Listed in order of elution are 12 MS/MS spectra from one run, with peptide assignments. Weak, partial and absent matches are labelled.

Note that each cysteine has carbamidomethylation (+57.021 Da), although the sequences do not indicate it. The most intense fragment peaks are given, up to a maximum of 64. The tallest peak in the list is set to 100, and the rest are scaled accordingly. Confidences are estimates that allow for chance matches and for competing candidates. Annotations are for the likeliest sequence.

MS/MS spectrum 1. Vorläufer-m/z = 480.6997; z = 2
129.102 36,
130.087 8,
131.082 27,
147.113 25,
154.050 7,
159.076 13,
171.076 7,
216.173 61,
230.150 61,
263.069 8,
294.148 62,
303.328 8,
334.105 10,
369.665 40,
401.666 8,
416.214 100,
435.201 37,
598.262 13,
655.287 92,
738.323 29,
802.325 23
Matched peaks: 147.113 [y_1 +K]; 435.201 [y_4 +CGA]; 598.262 [y_5 +Y]; 655.287 [y_6 +G]; 802.325 [y_7 +M[+15.9949]]; 401.666 [y_7²⁺]; 159.076 [b_2 +AS]; 129.102 [y_1-H2O]; 130.087 [y_1-NH3]; 738.323 [y_7-CH4SO]; 369.665 [y_7-CH4SO²⁺]; 131.082 [a_2]
Putative IDs:
1. ASM[+15.9949]GYCGAK 99%
PTMs: oxidation on M3
Explained intensity: 52%
Precursor neutral mass: 959.385 Da

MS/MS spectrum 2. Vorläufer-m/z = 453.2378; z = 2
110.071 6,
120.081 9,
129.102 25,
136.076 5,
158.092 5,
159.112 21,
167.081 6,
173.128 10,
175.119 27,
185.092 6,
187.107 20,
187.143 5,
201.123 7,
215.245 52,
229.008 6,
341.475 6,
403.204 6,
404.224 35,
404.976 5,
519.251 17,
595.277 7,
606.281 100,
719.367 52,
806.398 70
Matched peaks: 175.119 [y_1 +R]; 404.224 [y_3 +TQ]; 519.251 [y_4 +D]; 606.281 [y_5 +S]; 806.398 [y_7 +TV]; 201.123 [b_2 +VT]; 158.092 [y_1-NH3]; 173.128 [a_2]; 159.112 [int VS-CO]; 187.107 [int VS]
Putative IDs:
1. VTVSDTQR 99%
PTMs: none
Explained intensity: 61%
Precursor neutral mass: 904.461 Da

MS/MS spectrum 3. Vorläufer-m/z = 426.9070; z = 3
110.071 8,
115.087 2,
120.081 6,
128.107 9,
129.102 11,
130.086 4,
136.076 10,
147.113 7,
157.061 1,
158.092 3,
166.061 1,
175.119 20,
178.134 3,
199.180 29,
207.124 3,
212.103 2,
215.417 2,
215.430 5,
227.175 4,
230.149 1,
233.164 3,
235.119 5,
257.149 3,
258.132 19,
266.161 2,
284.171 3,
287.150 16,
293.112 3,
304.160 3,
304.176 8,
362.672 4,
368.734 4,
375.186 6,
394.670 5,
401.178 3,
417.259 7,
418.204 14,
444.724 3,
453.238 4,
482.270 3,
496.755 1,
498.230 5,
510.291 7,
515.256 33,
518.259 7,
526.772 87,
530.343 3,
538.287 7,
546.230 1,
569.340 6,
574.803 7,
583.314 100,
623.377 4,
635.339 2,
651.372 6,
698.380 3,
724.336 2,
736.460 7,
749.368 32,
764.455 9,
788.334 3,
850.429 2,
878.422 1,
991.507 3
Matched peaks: 175.119 [y_1 +R]; 304.160 [y_2 +E]; 418.204 [y_3 +N]; 515.256 [y_4 +P]; 258.132 [y_4²⁺]; 749.368 [y_6 +PH]; 375.186 [y_6²⁺]; 453.238 [y_7²⁺ +R]; 526.772 [y_8²⁺ +F]; 583.314 [y_9²⁺ +I]; 227.175 [b_2 +II]; 530.343 [b_4 +FR]; 764.455 [b_6 +PH]; 158.092 [y_1-NH3]; 401.178 [y_3-NH3]; 498.230 [y_4-NH3]; 444.724 [y_7-NH3²⁺]; 518.259 [y_8-NH3²⁺]; 574.803 [y_9-NH3²⁺]; 199.180 [a_2]; 736.460 [a_6]; 207.124 [int PH-CO]; 212.103 [int PN]; 235.119 [int PH]; 304.176 [int FR]; 417.259 [int IFR]; 538.287 [int FRPH]; 110.071 [imm H]; 120.081 [imm F]
Putative IDs:
1. IIFRPHPNER 99%
PTMs: none
Explained intensity: 75%
Precursor neutral mass: 1277.699 Da

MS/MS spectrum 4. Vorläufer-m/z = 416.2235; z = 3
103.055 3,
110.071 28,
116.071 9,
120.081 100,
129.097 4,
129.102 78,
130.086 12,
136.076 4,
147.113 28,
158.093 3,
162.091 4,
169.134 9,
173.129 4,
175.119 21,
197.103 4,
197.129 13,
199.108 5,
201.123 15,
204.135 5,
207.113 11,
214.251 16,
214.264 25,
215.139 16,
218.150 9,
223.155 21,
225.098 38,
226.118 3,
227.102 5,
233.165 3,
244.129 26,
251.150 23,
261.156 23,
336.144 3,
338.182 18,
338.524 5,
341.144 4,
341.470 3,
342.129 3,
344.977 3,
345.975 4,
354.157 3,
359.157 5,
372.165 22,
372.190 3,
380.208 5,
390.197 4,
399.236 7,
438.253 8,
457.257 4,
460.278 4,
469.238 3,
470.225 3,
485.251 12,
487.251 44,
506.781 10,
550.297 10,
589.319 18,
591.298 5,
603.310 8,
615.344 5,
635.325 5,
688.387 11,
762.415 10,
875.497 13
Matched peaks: 147.113 [y_1 +K]; 261.156 [y_2 +N]; 390.197 [y_3 +E]; 487.251 [y_4 +P]; 244.129 [y_4²⁺]; 615.344 [y_5 +K]; 762.415 [y_6 +F]; 875.497 [y_7 +L]; 438.253 [y_7²⁺]; 506.781 [y_8²⁺ +H]; 550.297 [y_9²⁺ +S]; 372.165 [b_3 +FSH]; 485.251 [b_4 +L]; 129.102 [y_1-H2O]; 130.086 [y_1-NH3]; 372.190 [y_3-H2O]; 469.238 [y_4-H2O]; 470.225 [y_4-NH3]; 354.157 [b_3-H2O]; 207.113 [a_2]; 457.257 [a_4]; 197.103 [int SH-CO]; 199.108 [int PE-CO]; 223.155 [int HL-CO]; 225.098 [int SH]; 227.102 [int PE]; 251.150 [int HL]; 338.182 [int SHL]; 341.144 [int PEN]; 110.071 [imm H]; 120.081 [imm F]
Putative IDs:
1. FSHLFKPENK 99%
PTMs: none
Explained intensity: 69%
Precursor neutral mass: 1245.649 Da

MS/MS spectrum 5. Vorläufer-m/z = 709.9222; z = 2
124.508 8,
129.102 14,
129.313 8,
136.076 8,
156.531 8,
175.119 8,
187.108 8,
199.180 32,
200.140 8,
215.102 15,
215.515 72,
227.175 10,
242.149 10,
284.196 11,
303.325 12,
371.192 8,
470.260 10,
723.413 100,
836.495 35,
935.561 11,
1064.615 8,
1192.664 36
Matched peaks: 723.413 [y_7]; 836.495 [y_8 +I]; 935.561 [y_9 +V]; 1064.615 [y_10 +E]; 1192.664 [y_12 +GA]; 227.175 [b_2 +IL]; 284.196 [b_3 +G]; 129.102 [y_1-H2O]; 199.180 [a_2]; 242.149 [int LGA]; 371.192 [int LGAE]
Putative IDs:
1. ILGAEVIPATHGLK 90%
PTMs: none
Explained intensity: 63%
Precursor neutral mass: 1417.830 Da

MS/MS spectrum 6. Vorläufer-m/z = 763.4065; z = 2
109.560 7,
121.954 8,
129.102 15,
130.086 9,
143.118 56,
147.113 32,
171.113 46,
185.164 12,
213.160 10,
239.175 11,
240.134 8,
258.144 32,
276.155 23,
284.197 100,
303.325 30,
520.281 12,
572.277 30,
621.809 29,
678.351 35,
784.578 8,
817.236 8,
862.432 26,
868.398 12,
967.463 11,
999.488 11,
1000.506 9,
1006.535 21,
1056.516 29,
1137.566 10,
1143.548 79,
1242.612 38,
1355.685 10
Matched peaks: 147.113 [y_1 +K]; 276.155 [y_2 +E]; 520.281 [y_4 +ML]; 862.432 [y_7 +NLD]; 999.488 [y_8 +H]; 1056.516 [y_9 +G]; 1143.548 [y_10 +S]; 572.277 [y_10²⁺]; 1242.612 [y_11 +V]; 621.809 [y_11²⁺]; 1355.685 [y_12 +L]; 678.351 [y_12²⁺]; 171.113 [b_2 +GI]; 284.197 [b_3 +L]; 1006.535 [b_10]; 1137.566 [b_11 +M]; 129.102 [y_1-H2O]; 130.086 [y_1-NH3]; 258.144 [y_2-H2O]; 143.118 [a_2]; 185.164 [int LV-CO]; 213.160 [int LV]
Putative IDs:
1. GILVSGHNLDMLEK 99%
PTMs: none
Explained intensity: 85%
Precursor neutral mass: 1524.798 Da

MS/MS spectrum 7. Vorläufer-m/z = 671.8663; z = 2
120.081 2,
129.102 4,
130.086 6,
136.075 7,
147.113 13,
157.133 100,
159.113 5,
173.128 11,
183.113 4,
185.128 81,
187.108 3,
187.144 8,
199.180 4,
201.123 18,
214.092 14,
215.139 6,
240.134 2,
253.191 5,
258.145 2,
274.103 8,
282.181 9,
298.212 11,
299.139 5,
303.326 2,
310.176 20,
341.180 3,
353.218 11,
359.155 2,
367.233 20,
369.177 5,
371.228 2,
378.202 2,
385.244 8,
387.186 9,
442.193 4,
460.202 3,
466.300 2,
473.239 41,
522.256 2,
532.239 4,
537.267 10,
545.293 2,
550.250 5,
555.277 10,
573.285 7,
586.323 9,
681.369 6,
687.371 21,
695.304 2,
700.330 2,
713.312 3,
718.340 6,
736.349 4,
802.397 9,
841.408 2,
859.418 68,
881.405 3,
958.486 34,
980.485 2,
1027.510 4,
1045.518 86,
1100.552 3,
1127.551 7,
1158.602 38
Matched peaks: 147.113 [y_1 +K]; 310.176 [y_2 +Y]; 473.239 [y_3 +Y]; 586.323 [y_4 +I]; 687.371 [y_5 +T]; 802.397 [y_6 +D]; 859.418 [y_7 +G]; 958.486 [y_8 +V]; 1045.518 [y_9 +S]; 1158.602 [y_10 +I]; 185.128 [b_2 +AI]; 298.212 [b_3 +I]; 385.244 [b_4 +S]; 129.102 [y_1-H2O]; 130.086 [y_1-NH3]; 841.408 [y_7-H2O]; 1027.510 [y_9-H2O]; 367.233 [b_4-H2O]; 466.300 [b_5-H2O]; 157.133 [a_2]; 159.113 [int SV-CO]; 173.128 [int IS-CO]; 183.113 [int IS-H2O]; 187.108 [int SV]; 187.144 [int TI-CO]; 201.123 [int IS]; 215.139 [int TI]; 274.103 [int GDT]; 359.155 [int SVGD]; 378.202 [int TIY]; 387.186 [int GDTI]; 136.075 [imm Y]
Putative IDs:
1. AIISVGDTIYYK 99%
PTMs: none
Explained intensity: 82%
Precursor neutral mass: 1341.718 Da

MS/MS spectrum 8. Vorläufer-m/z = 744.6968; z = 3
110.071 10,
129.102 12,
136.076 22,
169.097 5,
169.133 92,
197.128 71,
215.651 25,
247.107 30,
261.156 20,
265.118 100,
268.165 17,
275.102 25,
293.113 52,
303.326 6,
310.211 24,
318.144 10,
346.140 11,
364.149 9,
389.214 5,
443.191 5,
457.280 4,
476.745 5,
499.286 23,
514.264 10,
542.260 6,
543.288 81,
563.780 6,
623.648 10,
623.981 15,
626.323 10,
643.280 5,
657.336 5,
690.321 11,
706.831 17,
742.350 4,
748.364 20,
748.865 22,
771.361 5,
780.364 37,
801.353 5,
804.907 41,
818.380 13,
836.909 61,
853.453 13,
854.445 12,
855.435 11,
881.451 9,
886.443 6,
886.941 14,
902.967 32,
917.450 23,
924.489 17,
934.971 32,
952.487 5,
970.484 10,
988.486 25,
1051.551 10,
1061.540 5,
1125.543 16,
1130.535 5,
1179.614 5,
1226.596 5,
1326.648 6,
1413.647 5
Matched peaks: 261.156 [y_3 +GGK]; 389.214 [y_5 +GA]; 543.288 [y_7 +PG]; 690.321 [y_8 +M[+15.9949]]; 818.380 [y_9 +Q]; 917.450 [y_10 +V]; 988.486 [y_11 +A]; 1125.543 [y_12 +H]; 1226.596 [y_13 +T]; 706.831 [y_15²⁺ +DA]; 780.364 [y_16²⁺ +F]; 836.909 [y_17²⁺ +I]; 886.443 [y_18²⁺ +V]; 934.971 [y_19²⁺ +P]; 623.648 [y_19³⁺]; 970.484 [y_20²⁺ +A]; 293.113 [b_2 +EY]; 364.149 [b_3 +A]; 129.102 [y_1-H2O]; 626.323 [y_8-CH4SO]; 801.353 [y_9-NH3]; 853.453 [y_10-CH4SO]; 924.489 [y_11-CH4SO]; 748.364 [y_16-CH4SO²⁺]; 771.361 [y_16-H2O²⁺]; 804.907 [y_17-CH4SO²⁺]; 854.445 [y_18-CH4SO²⁺]; 902.967 [y_19-CH4SO²⁺]; 275.102 [b_2-H2O]; 346.140 [b_3-H2O]; 443.191 [b_4-H2O]; 542.260 [b_5-H2O]; 265.118 [a_2]; 169.097 [int AP]; 169.133 [int PV-CO]; 197.128 [int PV]; 268.165 [int APV]; 310.211 [int PVI]; 457.280 [int PVIF]; 110.071 [imm H]; 136.076 [imm Y]; 623.981 [y_19³⁺ 13C]; 748.865 [y_16-CH4SO²⁺ 13C]
Putative IDs:
1. EYAPVIFDATHAVQM[+15.9949]PGGAGGK 99%
PTMs: oxidation on M15
Explained intensity: 84%
Precursor neutral mass: 2231.069 Da

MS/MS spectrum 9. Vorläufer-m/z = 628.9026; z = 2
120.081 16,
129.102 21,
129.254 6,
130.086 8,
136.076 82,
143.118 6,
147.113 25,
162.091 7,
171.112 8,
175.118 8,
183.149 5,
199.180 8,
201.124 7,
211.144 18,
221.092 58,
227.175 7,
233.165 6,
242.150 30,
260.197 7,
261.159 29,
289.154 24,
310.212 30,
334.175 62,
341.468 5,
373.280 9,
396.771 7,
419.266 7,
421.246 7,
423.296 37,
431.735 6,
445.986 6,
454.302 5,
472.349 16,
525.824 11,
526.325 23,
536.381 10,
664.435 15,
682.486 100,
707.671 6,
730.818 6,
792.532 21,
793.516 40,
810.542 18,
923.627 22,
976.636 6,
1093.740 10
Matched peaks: 147.113 [y_1 +K]; 260.197 [y_2 +I]; 373.280 [y_3 +L]; 472.349 [y_4 +V]; 682.486 [y_6 +PI]; 810.542 [y_7 +Q]; 923.627 [y_8 +L]; 1093.740 [y_10 +GL]; 221.092 [b_2 +YG]; 334.175 [b_3 +L]; 129.102 [y_1-H2O]; 130.086 [y_1-NH3]; 793.516 [y_7-NH3]; 143.118 [int GL-CO]; 171.112 [int GL]; 183.149 [int PI-CO]; 199.180 [int LL-CO]; 211.144 [int PI]; 227.175 [int LL]; 242.150 [int LQ]; 310.212 [int PIV]; 423.296 [int PIVL]; 536.381 [int PIVLI]; 136.076 [imm Y]
Putative IDs:
1. YGLLQPIVLIK 99%
PTMs: none
Explained intensity: 73%
Precursor neutral mass: 1255.791 Da

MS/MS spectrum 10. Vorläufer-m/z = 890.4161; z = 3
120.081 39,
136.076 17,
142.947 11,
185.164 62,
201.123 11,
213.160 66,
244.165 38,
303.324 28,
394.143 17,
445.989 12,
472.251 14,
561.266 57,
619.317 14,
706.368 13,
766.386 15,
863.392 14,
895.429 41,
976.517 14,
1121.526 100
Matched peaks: 244.165 [y_2 +PK]; 472.251 [y_4 +NN]; 619.317 [y_5 +F]; 766.386 [y_6 +F]; 895.429 [y_7 +E]; 1121.526 [y_9 +PE]; 561.266 [y_9²⁺]; 213.160 [b_2 +IV]; 863.392 [b_8]; 185.164 [a_2]; 394.143 [int FMD]; 120.081 [imm F]
Putative IDs:
1. IVFMDAGEIVEENTPEEFFNNPK 90%
PTMs: none
Explained intensity: 82%
Precursor neutral mass: 2668.226 Da

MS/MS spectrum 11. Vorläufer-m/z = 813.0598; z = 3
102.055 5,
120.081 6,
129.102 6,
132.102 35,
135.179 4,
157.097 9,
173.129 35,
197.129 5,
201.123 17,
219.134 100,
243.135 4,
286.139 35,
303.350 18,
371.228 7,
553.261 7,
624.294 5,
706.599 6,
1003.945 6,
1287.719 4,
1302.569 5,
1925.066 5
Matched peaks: 132.102 [y_1 +L]; 219.134 [y_2 +S]; 157.097 [b_2 +VG]; 286.139 [b_3 +E]; 1003.945 [b_18²⁺]; 201.123 [y_2-H2O]; 553.261 [b_6-NH3]; 624.294 [b_7-NH3]; 129.102 [a_2]; 243.135 [int EI]; 102.055 [imm E]
Putative IDs:
1. VGEIGNAYDTMDM[+15.9949]LLHTEVISL 35%
2. VGEIGNAYDTM[+15.9949]DMLLHTEVISL 25%
The site of the modification is ambiguous.
Precursor neutral mass: 2436.158 Da

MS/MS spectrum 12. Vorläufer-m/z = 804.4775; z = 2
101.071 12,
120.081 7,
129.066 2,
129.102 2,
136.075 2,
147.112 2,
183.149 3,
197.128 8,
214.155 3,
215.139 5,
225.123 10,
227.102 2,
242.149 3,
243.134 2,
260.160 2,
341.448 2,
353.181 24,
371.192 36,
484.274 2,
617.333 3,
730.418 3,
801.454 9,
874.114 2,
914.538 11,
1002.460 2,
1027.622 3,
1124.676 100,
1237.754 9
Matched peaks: 617.333 [y_5]; 730.418 [y_6 +L]; 801.454 [y_7 +A]; 914.538 [y_8 +I]; 1027.622 [y_9 +I]; 1124.676 [y_10 +P]; 1237.754 [y_11 +I]; 243.134 [b_2 +EL]; 371.192 [b_3 +Q]; 484.274 [b_4 +I]; 225.123 [b_2-H2O]; 353.181 [b_3-H2O]; 215.139 [a_2]; 214.155 [int LQ-CO]; 242.149 [int LQ]; 101.071 [imm Q]
Putative IDs:
1. ELQIPIIALSQLNR 99%
PTMs: none
Explained intensity: 87%
Precursor neutral mass: 1606.940 Da

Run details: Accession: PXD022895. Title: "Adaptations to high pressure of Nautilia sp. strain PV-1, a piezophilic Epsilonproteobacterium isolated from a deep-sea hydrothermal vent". Derived from Nautilia sp. PV-1. The sample: strain: PV-1; material: cells; genome: NZ_CP026530. Proteins were subjected to digestion with trypsin. Instrument = Q Exactive HF.